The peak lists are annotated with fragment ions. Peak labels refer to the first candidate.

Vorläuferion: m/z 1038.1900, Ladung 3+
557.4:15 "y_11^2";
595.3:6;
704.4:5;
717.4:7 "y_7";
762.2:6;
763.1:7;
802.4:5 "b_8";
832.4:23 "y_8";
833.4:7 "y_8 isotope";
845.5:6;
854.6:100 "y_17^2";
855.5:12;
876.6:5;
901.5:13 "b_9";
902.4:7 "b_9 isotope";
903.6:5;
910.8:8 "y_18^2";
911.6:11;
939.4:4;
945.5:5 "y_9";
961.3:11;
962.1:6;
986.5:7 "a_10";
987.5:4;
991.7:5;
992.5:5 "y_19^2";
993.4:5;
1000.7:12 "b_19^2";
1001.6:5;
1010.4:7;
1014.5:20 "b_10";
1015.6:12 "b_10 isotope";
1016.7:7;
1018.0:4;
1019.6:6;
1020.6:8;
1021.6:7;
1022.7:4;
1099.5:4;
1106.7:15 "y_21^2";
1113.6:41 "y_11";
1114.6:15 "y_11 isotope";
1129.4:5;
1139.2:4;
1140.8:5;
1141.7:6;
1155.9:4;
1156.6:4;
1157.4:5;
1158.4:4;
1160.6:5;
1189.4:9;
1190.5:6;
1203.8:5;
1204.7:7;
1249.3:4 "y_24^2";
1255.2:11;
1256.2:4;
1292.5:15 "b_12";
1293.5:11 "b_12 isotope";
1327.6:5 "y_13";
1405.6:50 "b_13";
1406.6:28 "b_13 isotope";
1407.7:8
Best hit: GVQAM(ox)LDAVIDYLPSPVDVPAIN(deam)GILDDGK 85% / other 15%
Modifications: oxidation on M5 and deamidation on N23 | Elemental formula: C138H222N32O47S | Precursor error: -6.6 ppm | Explained intensity: 64% | Bonds covered: 12 of 29

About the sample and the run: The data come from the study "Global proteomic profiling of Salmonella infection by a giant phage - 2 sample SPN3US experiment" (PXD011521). The protein sample was treated with trypsin for digestion. The spectra were recorded on LTQ Orbitrap Velos. Fragment masses are of low resolution, good to about 0.5 m/z.